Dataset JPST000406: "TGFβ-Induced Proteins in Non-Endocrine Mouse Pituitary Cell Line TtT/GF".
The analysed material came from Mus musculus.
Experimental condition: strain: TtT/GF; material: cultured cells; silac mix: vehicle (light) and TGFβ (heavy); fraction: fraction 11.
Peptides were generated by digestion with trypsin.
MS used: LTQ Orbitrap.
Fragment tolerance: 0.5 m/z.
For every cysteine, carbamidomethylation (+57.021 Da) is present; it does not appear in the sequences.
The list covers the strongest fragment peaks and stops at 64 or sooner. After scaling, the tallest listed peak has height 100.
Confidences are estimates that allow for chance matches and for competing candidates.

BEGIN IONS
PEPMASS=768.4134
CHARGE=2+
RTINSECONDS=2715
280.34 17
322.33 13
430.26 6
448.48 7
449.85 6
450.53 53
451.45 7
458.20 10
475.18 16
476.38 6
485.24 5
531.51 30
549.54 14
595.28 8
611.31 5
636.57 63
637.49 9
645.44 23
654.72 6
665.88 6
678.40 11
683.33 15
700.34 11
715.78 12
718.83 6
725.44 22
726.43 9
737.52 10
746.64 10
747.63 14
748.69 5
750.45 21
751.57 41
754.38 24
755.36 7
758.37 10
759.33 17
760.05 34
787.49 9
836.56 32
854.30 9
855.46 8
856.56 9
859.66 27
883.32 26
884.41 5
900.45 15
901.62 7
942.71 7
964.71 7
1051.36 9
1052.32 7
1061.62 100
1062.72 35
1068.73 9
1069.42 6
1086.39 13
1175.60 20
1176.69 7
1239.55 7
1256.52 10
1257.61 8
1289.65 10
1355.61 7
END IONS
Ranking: {"VFNNPQAESVGIVR[Label:13C(6)]": "very high"}
PTMs: a heavy SILAC label on R14
Chemical formula: C61[13C]6H108N20O21
Theoretical neutral mass: 1534.8199 Da
Error: -5.0 ppm
Bond coverage: 11 of 13
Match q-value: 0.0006
Protein match: Mixed lineage kinase domain-like protein (Mlkl, Q9D2Y4)
Location: 220-233
Peak identities: y2 = 280.34 | y4 = 450.53 | y4 M+1 = 451.45 | b4-17 = 458.20 | b4 = 475.18 | b4 M+1 = 476.38 | y10^2 or y5-18 = 531.51 | y5 = 549.54 | y6 = 636.57 | y6 M+1 = 637.49 | y12^2 = 645.44 | b6-17 = 683.33 | b6 = 700.34 | y13^2 = 718.83 | b7-17 = 754.38 | b7-17 M+1 = 755.36 | p-18^2 = 759.33 | y8 = 836.56 | b8-17 = 883.32 | b8-17 M+1 = 884.41 | b8 = 900.45 | b8 M+1 = 901.62 | y9 = 964.71 | y10 = 1061.62 | y10 M+1 = 1062.72 | b10-17 = 1069.42 | b10 = 1086.39 | y11 = 1175.60 | y11 M+1 = 1176.69 | b12-17 = 1239.55 | b12 = 1256.52 | b12 M+1 = 1257.61 | y12 = 1289.65 | b13 = 1355.61